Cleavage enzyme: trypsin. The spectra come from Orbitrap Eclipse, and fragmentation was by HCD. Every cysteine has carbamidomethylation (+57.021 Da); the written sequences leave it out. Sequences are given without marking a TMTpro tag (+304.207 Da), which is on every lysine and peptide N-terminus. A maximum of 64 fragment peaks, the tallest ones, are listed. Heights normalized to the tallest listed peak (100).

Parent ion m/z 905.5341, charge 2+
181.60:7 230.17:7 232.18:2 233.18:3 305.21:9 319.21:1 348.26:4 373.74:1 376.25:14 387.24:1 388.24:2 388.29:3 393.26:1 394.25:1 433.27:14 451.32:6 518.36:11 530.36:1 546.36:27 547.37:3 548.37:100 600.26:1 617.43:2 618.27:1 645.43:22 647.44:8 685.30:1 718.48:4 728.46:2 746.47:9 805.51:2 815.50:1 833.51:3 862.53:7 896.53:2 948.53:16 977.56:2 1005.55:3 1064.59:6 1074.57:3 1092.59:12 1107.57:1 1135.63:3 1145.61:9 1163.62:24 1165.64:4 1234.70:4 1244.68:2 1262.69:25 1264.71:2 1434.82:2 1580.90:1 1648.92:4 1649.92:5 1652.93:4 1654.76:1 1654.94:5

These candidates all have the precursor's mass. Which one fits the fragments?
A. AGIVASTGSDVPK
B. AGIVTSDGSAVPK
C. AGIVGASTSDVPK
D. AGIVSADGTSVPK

AGIVTSDGSAVPK, option B. Matched ions (b and y): 12 for A, 22 for B, 12 for C and 12 for D.

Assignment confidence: 0.99
Peak annotations:
548.37 y2
546.36 b3
1262.69 b11
1163.62 b10
645.43 b4
948.53 b7
376.25 b1
433.27 b2
1092.59 b9
518.36 a3
1145.61 b10-H2O
305.21 tag ion
746.47 b5
647.44 y3
862.53 y6
451.32 y1
1064.59 y8
1165.64 y9
1234.70 a11
348.26 a1
718.48 y4
1005.55 b8
1074.57 b9-H2O
833.51 b6
1135.63 a10
1264.71 y10
977.56 y7
1244.68 b11-H2O
896.53 precursor-H2O++
805.51 y5
617.43 a4
1434.82 y12
728.46 b5-H2O
815.50 b6-H2O
530.36 y2-H2O